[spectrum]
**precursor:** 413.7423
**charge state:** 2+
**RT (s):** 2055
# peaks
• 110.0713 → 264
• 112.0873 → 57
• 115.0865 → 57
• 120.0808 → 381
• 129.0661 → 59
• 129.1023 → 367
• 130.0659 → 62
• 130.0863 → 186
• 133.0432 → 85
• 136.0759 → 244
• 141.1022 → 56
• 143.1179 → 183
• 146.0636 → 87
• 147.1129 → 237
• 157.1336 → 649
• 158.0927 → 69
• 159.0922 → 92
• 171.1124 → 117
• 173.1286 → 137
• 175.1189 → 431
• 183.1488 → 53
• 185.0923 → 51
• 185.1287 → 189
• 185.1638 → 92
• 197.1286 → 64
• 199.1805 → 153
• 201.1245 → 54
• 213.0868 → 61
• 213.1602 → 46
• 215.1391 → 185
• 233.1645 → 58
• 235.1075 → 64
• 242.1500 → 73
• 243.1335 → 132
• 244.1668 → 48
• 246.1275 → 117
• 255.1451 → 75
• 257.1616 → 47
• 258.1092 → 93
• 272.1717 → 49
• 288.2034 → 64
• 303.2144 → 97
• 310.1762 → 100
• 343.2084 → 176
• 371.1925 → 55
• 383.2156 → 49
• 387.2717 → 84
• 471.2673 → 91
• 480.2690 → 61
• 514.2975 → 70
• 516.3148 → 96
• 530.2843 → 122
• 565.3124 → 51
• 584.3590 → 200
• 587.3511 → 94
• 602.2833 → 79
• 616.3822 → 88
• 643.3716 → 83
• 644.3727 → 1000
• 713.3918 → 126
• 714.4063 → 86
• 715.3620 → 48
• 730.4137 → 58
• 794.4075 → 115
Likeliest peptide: LELQAPR [0.99]
Monoisotopic mass: 825.4709 Da
Mass error: -1.0 ppm
Intensity explained: 16%
Bond coverage: 6 of 6
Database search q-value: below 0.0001
Protein match: Nucleolin (NCL, G1TVT0)
Protein positions: 566-572
Organism: Oryctolagus cuniculus
Observed mass: 825.470 Da
Matched peaks:
mz,ion
175.1189,y1
215.1391,a2
343.2084,y3
243.1335,b2
713.3918,y6
471.2673,y4
255.1451,y2-NH3
158.0927,y1-NH3
112.0873,immonium R-NH3
272.1717,y2
Probably mixed in: LALFAHR, charge 2, m/z 414.25; its peaks: b2 185.1287, y3 383.2156, b5 516.3148, y4 530.2843, y5 643.3716, y6 714.4063

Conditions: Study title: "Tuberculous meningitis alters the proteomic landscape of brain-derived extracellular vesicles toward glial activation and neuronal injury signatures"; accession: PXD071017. Organism(s): Oryctolagus cuniculus. Experimental condition: material: brain-derived extracellular vesicles. Enzymatic digestion was performed using trypsin. Mass spectrometer: Orbitrap Exploris 240.